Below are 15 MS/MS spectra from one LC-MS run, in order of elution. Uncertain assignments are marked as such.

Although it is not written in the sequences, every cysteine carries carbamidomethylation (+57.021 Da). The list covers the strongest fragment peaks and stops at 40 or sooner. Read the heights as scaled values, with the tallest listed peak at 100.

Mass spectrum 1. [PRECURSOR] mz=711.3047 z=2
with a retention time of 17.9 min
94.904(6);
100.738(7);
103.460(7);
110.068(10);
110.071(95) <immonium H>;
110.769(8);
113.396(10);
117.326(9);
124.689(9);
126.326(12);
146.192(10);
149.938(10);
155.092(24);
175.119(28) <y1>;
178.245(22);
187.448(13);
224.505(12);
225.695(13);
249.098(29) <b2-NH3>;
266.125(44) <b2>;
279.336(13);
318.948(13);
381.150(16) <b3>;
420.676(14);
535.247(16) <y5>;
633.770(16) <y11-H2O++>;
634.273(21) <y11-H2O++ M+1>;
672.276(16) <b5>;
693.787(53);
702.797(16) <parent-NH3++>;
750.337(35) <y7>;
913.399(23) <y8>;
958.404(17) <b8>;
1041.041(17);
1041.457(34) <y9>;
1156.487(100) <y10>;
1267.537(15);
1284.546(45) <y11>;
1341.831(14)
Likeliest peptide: HQDQYTNASSDR
P(correct): 0.99
Modifications: none
Explained intensity: 63%
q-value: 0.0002
Organism: Prevotella intermedia

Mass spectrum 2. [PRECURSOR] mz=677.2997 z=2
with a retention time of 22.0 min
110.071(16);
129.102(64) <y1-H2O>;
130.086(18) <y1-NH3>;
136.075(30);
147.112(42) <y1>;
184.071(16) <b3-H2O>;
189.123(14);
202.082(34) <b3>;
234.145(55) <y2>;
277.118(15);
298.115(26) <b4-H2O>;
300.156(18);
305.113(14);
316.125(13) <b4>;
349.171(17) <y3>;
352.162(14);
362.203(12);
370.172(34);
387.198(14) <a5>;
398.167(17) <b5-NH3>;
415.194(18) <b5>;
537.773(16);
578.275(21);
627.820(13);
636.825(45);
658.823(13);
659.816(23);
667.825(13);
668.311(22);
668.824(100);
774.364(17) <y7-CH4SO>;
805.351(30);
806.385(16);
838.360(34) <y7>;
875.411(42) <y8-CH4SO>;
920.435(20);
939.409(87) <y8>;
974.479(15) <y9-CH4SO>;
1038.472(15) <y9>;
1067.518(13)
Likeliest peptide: GGSNVTDM(+15.99)NLDSK
P(correct): 0.75
Also possible: something unlisted (0.25)

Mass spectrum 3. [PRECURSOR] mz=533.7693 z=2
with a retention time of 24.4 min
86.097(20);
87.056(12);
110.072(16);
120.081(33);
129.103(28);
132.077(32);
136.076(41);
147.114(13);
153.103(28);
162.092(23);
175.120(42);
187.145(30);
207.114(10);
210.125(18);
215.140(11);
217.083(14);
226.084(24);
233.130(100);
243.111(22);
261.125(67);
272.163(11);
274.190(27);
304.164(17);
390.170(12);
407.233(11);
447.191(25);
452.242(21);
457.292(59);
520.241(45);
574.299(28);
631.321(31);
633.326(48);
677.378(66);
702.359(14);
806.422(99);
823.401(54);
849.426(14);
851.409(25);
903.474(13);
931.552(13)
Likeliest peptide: no peptide assigned

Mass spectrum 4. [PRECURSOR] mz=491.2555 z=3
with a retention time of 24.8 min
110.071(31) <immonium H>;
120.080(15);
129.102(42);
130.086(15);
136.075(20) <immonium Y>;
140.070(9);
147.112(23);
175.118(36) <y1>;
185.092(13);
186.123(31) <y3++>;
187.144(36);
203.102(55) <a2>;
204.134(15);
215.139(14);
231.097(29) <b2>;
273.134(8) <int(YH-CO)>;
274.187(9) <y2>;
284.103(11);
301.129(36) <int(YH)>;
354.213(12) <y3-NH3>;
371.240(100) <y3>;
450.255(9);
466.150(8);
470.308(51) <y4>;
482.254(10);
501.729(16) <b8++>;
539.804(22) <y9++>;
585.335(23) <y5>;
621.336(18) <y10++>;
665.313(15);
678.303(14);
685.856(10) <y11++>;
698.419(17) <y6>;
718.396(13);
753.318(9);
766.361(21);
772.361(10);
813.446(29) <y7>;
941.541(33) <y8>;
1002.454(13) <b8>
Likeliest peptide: TEYHKDLDVPVR
P(correct): 0.99
Modifications: none
Explained intensity: 66%
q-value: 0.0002
Organism: Prevotella intermedia

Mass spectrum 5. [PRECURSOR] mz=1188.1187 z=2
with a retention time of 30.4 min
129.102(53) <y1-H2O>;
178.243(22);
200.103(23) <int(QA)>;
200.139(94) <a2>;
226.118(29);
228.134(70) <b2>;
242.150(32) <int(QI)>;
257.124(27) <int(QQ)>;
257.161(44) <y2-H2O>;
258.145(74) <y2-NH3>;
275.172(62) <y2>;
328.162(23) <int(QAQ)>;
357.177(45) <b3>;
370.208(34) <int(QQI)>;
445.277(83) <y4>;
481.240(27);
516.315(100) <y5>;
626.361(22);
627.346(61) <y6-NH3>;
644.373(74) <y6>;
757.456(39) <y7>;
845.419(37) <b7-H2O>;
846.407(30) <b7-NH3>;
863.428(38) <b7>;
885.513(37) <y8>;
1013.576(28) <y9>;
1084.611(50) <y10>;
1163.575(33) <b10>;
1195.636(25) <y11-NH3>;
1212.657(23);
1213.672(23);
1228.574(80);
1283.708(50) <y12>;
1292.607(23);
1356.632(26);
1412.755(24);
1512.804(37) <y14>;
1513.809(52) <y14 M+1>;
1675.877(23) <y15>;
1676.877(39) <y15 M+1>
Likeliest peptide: NIQ(+0.98)TNKYTQAQAQQIQAGIQK
P(correct): 0.85
Also possible: N(+0.98)IQTNKYTQAQAQQIQAGIQK (0.10)
Too few site-determining ions to place the modification firmly.
Modifications: deamidation on Q3
Explained intensity: 83%
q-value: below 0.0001

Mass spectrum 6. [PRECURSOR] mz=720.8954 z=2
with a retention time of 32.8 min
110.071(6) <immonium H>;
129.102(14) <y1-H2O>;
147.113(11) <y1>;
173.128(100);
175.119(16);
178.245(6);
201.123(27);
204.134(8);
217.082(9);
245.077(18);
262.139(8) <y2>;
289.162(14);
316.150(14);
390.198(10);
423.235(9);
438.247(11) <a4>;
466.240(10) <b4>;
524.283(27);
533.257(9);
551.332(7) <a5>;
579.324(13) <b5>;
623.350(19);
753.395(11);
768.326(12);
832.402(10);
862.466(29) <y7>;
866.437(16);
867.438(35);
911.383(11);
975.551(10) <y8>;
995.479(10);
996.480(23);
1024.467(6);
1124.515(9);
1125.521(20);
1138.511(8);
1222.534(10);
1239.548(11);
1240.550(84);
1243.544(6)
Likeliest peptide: (+27.99)-ATKHLPIYNLDK
P(correct): 0.15
Also possible: ATK(+27.99)HLPIYNLDK (0.10); AT(+27.99)KHLPIYNLDK (0.10); something unlisted (0.65)
Too few site-determining ions to place the modification firmly.

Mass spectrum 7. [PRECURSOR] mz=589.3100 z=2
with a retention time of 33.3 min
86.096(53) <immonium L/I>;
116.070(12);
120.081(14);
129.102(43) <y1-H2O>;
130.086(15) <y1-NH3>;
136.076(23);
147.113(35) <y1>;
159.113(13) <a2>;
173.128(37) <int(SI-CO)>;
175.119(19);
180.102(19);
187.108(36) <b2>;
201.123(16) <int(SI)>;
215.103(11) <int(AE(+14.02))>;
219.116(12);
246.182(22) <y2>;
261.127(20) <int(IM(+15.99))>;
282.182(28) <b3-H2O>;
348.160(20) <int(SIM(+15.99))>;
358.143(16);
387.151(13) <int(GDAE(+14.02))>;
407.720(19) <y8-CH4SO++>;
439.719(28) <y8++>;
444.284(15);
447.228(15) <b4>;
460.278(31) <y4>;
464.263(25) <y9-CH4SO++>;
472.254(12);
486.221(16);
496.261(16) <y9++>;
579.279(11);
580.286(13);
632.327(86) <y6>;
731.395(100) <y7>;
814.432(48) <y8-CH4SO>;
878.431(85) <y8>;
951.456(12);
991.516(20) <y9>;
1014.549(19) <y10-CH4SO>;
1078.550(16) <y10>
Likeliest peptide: VSIM(+15.99)VGDAE(+14.02)VK
P(correct): 0.85
Also possible: something unlisted (0.15)
Modifications: oxidation on M4 and methylation on E9
Explained intensity: 82%
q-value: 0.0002
Organism: Prevotella intermedia

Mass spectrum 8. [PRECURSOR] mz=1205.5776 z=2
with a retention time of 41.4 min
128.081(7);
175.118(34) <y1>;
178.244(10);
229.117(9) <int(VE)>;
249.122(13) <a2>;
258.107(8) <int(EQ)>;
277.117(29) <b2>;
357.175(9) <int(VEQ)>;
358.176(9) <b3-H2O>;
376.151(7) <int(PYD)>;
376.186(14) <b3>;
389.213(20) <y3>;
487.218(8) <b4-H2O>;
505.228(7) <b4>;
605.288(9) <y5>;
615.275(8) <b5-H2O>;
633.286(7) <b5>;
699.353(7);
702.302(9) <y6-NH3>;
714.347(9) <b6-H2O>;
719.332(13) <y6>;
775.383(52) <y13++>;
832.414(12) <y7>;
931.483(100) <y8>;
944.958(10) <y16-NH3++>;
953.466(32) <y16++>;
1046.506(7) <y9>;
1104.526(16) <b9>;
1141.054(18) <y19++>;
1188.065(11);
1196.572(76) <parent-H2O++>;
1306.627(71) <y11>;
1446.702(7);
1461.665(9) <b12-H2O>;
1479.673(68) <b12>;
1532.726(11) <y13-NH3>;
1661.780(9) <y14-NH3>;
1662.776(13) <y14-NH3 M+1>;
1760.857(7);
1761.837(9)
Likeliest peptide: EFVEQVESRPYDVLNSEE(+14.02)AR
P(correct): 0.85
Also possible: something unlisted (0.15)
Modifications: methylation on E18
Explained intensity: 93%
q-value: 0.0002

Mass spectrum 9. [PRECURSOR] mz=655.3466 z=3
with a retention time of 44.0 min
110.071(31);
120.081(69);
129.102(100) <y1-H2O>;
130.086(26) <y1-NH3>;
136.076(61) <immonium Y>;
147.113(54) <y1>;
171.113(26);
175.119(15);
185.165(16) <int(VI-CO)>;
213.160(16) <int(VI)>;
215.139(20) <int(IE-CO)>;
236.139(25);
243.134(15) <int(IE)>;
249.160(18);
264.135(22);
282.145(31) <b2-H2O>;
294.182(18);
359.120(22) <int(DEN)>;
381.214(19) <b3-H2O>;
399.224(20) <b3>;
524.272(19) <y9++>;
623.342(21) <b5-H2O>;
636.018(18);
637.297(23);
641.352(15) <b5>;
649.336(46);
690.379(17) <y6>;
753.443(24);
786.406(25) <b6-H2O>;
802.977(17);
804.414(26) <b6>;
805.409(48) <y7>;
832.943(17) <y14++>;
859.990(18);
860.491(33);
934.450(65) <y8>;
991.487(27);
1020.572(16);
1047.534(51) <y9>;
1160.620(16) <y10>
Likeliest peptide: (+42.01)-EKVIEYLLEDENKTAK
P(correct): 0.85
Also possible: something unlisted (0.15)
Modifications: acetylation on the N-terminus
Explained intensity: 62%
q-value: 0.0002

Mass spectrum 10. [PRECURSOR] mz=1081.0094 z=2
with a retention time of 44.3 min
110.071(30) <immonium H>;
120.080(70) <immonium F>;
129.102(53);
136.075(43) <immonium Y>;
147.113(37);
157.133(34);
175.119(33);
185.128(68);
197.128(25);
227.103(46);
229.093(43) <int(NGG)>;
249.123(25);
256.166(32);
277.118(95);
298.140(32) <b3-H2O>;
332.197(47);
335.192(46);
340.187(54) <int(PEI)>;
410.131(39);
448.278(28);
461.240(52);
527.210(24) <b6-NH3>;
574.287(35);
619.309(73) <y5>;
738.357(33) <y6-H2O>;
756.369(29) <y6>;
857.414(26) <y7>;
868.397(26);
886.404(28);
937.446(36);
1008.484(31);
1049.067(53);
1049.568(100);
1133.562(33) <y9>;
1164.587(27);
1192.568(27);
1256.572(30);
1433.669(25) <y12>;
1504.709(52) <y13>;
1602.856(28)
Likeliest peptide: VSENGGIANDAYITHPEIFN
P(correct): 0.90
Modifications: none
Explained intensity: 35%
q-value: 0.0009

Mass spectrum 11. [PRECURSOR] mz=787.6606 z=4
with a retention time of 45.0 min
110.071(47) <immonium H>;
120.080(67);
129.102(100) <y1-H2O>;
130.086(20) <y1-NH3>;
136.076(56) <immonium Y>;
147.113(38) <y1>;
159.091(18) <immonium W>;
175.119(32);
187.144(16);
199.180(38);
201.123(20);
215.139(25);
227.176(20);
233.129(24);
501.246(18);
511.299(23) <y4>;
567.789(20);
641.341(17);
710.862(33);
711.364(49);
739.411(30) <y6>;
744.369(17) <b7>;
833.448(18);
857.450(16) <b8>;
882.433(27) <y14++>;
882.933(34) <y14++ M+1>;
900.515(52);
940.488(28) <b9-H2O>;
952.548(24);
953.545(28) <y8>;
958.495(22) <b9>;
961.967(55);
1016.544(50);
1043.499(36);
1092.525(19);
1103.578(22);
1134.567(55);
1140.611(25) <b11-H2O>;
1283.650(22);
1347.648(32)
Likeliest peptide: TTIAHGYLTLSLLPHM(+15.99)WN(+0.98)QTIEVHNLK
P(correct): 0.35
Also possible: TTIAHGYLTLSLLPHM(+15.99)WNQ(+0.98)TIEVHNLK (0.30); TTIAHGYLTLSLLPHMW(+15.99)N(+0.98)QTIEVHNLK (0.15); something unlisted (0.20)
Too few site-determining ions to place the modification firmly.

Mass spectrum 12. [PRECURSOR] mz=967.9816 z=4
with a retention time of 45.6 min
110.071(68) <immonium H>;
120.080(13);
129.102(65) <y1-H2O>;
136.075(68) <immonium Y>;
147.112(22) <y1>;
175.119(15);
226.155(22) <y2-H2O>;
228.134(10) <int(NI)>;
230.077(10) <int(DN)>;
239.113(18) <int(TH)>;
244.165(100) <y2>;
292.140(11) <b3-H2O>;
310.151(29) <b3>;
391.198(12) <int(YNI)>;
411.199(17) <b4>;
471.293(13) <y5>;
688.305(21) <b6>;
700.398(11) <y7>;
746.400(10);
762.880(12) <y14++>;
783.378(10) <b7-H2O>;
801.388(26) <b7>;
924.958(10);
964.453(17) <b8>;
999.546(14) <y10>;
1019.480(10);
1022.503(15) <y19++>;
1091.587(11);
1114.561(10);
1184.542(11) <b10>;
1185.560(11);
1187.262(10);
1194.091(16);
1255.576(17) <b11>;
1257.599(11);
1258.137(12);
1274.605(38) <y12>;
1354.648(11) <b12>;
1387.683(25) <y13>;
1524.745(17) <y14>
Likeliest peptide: ATHTYNIYYGAVKDNIAAYTLHLCDGELTQGGLPK as its M+1 isotope
P(correct): 0.90
Also possible: ATHTYNIYYGAVKDN(+0.98)IAAYTLHLCDGELTQGGLPK (0.10)
Deamidation and a 13C precursor both add about 1 Da.
Modifications: only the fixed ones
Explained intensity: 83%
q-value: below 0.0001

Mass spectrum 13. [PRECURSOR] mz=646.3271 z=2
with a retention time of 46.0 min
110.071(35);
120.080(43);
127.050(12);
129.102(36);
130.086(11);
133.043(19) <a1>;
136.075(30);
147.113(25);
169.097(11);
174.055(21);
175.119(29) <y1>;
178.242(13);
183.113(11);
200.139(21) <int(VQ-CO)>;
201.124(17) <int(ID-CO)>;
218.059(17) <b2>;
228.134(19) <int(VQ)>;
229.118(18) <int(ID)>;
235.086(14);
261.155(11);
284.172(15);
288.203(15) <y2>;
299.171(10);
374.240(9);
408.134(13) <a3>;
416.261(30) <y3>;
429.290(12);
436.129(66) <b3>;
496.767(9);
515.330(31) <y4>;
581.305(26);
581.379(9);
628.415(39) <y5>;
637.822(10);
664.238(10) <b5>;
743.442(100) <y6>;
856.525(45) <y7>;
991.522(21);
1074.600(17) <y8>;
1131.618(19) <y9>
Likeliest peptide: CGW(+31.99)IDLVQLR
P(correct): 0.90
Modifications: dioxidation on W3
Explained intensity: 57%
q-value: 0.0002
Organism: Prevotella intermedia

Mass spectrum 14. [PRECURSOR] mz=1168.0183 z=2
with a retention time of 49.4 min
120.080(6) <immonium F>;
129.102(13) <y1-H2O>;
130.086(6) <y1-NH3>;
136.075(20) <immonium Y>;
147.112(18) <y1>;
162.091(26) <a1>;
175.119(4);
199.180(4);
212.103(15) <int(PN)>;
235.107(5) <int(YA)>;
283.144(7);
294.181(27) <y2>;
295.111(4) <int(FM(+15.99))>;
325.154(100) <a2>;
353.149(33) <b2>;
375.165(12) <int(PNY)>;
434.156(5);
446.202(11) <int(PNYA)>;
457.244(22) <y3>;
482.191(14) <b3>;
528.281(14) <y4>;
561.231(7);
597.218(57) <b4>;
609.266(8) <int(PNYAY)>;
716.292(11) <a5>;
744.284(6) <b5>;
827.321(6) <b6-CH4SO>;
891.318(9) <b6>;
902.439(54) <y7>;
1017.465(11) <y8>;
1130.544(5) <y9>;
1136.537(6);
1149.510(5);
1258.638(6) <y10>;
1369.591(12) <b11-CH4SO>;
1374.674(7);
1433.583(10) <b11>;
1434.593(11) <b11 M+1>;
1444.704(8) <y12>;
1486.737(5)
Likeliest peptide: (+26.02)-YYEDFM(+15.99)ADKLDPNYAYFK
P(correct): 0.90
Modifications: an acetaldehyde adduct on the N-terminus and oxidation on M6
Explained intensity: 92%
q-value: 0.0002

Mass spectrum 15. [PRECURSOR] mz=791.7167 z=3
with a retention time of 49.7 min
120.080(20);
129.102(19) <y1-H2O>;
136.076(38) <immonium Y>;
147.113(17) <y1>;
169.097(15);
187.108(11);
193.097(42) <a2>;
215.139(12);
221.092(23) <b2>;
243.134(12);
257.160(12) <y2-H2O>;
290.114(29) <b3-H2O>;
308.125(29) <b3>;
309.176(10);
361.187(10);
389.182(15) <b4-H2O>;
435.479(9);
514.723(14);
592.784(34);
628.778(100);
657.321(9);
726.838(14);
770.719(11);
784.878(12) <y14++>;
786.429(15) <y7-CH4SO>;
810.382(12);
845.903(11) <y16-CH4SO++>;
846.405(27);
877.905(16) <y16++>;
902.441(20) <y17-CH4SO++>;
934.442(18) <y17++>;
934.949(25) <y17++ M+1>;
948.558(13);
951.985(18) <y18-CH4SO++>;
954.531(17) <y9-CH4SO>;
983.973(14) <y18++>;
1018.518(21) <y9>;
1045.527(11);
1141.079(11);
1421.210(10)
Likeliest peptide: GYSVVLADGQLDVPAVSM(+15.99)LEQK plus a potassium ion in place of a proton (+37.956 Da), site not determined
P(correct): 0.40
Also possible: something unlisted (0.60)

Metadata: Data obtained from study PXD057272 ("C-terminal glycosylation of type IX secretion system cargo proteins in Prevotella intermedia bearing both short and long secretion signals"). The sample comes from Prevotella intermedia ATCC 25611 = DSM 20706. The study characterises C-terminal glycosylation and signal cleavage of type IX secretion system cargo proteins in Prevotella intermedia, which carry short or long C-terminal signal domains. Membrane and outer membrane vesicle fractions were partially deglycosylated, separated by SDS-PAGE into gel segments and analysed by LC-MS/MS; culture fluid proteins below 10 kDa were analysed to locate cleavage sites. Sample conditions: strain: ATCC 25611; medium: brain-heart infusion and tryptic soy broth with hemin, vitamin K and cysteine; time: 24 h growth. The digestion used trypsin. The instrument was Orbitrap Fusion Lumos.